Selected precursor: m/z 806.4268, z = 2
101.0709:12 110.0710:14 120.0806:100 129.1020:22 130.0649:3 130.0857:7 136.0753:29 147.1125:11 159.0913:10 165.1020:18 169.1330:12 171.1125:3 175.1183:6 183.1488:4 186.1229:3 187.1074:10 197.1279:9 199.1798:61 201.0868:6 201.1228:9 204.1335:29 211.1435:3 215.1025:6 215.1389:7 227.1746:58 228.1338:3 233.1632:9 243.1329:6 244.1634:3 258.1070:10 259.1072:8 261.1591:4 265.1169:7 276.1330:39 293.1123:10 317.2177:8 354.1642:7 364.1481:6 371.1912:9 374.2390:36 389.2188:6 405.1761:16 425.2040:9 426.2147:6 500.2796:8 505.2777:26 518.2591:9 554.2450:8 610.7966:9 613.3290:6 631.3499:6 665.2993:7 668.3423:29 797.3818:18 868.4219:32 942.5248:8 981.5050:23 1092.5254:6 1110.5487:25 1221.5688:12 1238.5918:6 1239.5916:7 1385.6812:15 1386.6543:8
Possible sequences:
* ILFQELAEYMGLGK (confidence 99%)
PTMs: none; Chemical formula: C75H118N16O21S; Calculated mass: 1610.8378 Da; Error: +0.8 ppm; Intensity explained: 78%; Bond coverage: 11 of 13; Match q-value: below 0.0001; Protein: Pre-mRNA-splicing factor CWC22 homolog (ncm, Q9VJ87); Stretches of unproven order: M10-G11
Peak labels: {"Q immonium": 101.0709, "F immonium": 120.0806, "y1-18": 129.1020, "y1-17": 130.0857, "Y immonium": 136.0753, "y1": 147.1125, "internal GL": 171.1125, "y2-18": 186.1229, "y2-17": 187.1074, "a2": 199.1798, "internal AE": 201.0868, "y2": 204.1335, "internal EL-28": 215.1389, "b2": 227.1746, "internal GLG": 228.1338, "internal LF-28": 233.1632, "internal EL": 243.1329, "internal QE": 258.1070, "internal LF": 261.1591, "internal EY-28": 265.1169, "internal FQ": 276.1330, "internal EY": 293.1123, "y3": 317.2177, "internal AEY": 364.1481, "internal QEL": 371.1912, "b3": 374.2390, "internal LFQ": 389.2188, "internal FQE": 405.1761, "y5": 505.2777, "internal LFQE": 518.2591, "y11-18(2+)": 610.7966, "b5-18": 613.3290, "b5": 631.3499, "y6": 668.3423, "y7": 797.3818, "y8": 868.4219, "y9": 981.5050, "y10": 1110.5487, "y12": 1385.6812}

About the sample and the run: The specimen is from Drosophila melanogaster. Peptides were generated by digestion with trypsin. MS2 spectra: HCD, acquired on Q Exactive.